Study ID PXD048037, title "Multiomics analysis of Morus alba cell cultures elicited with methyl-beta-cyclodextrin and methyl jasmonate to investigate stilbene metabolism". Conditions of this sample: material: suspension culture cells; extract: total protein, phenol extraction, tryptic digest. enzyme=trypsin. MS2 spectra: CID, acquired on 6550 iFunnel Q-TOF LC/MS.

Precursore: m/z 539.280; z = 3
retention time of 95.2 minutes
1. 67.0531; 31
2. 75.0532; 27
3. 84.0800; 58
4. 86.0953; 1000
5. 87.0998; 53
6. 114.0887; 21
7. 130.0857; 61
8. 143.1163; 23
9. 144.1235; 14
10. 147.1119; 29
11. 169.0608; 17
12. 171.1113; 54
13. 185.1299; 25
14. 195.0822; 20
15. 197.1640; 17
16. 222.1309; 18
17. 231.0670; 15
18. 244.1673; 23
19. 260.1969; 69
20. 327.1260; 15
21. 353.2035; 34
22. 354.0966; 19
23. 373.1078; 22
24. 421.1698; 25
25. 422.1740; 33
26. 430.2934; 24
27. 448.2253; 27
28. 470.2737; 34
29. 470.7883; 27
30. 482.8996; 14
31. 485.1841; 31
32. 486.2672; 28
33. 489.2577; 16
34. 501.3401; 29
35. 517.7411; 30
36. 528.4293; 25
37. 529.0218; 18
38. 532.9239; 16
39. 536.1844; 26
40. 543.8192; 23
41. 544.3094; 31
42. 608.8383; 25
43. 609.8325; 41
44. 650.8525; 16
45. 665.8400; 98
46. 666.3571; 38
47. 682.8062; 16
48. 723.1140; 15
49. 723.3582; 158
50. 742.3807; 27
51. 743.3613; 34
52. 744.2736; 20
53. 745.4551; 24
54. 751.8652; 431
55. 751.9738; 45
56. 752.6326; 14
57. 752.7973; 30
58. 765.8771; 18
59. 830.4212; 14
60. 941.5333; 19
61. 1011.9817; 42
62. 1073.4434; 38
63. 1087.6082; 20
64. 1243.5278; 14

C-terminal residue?
K, that is, lysine.

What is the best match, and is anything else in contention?
LGDDEFGHMLAGILK [0.99]

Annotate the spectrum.
immonium K-NH3	84.0800
immonium L/I	86.0953
immonium L/I 13C	87.0998
y1-NH3	130.0857
a2	143.1163
y1	147.1119
b2	171.1113
y2	260.1969
y4	430.2934
y9++	470.2737
y5	501.3401
y10++	543.8192
y12++	665.8400
y13++	723.3582
y14-NH3++	743.3613
y7	745.4551
y14++	751.8652
b12	1243.5278